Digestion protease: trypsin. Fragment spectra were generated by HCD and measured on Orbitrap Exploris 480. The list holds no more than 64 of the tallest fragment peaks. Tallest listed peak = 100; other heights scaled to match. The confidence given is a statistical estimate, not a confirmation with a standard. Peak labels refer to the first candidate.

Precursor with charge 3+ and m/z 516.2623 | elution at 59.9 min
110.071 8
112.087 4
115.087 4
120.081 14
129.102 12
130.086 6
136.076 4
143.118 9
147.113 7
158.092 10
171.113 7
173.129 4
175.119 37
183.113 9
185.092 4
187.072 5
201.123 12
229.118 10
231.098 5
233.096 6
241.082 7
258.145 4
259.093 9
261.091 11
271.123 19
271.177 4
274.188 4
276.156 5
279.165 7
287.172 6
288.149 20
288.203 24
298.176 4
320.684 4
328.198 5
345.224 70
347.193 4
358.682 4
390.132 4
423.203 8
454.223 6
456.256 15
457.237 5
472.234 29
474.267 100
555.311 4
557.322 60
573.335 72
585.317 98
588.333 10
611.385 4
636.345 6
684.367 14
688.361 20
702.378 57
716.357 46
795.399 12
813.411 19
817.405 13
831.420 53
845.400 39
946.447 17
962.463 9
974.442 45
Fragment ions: 175.119 y1 +R, 288.203 y2 +L, 345.224 y3 +G, 474.267 y4 +E, 573.335 y5 +V, 287.172 y5 2+, 702.378 y6 +E, 831.420 y7 +E, 962.463 y8 +M, 288.149 b2 +MR, 472.234 b4 +PS, 585.317 b5 +I, 716.357 b6 +M, 358.682 b6 2+, 845.400 b7 +E, 423.203 b7 2+, 974.442 b8 +E, 158.092 y1-NH3, 271.177 y2-NH3, 328.198 y3-NH3, 456.256 y4-H2O, 457.237 y4-NH3, 684.367 y6-H2O, 813.411 y7-H2O, 271.123 b2-NH3, 454.223 b4-H2O, 557.322 a5, 688.361 a6, 817.405 a7, 946.447 a8, 143.118 internal-GL-CO, 171.113 internal-GL, 173.129 internal-SI-CO, 183.113 internal-SI-H2O, 185.092 internal-PS, 187.072 internal-EG, 201.123 internal-SI, 229.118 internal-EV, 231.098 internal-EE-CO, 233.096 internal-ME-CO, 241.082 internal-EE-H2O, 259.093 internal-EE, 261.091 internal-ME, 298.176 internal-PSI, 390.132 internal-MEE, 112.087 Imm-R-NH3
Proposed peptide: MRPSIMEEVEGLR
Conf.: very high, 99%
Alternatives: -
Calculated mass: 1545.7643 Da; Error: +0.5 ppm; Share of listed intensity explained: 90%; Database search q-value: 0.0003; Measured neutral mass: 1545.765 Da; Order not shown by the fragments: M1-R2, P3-S4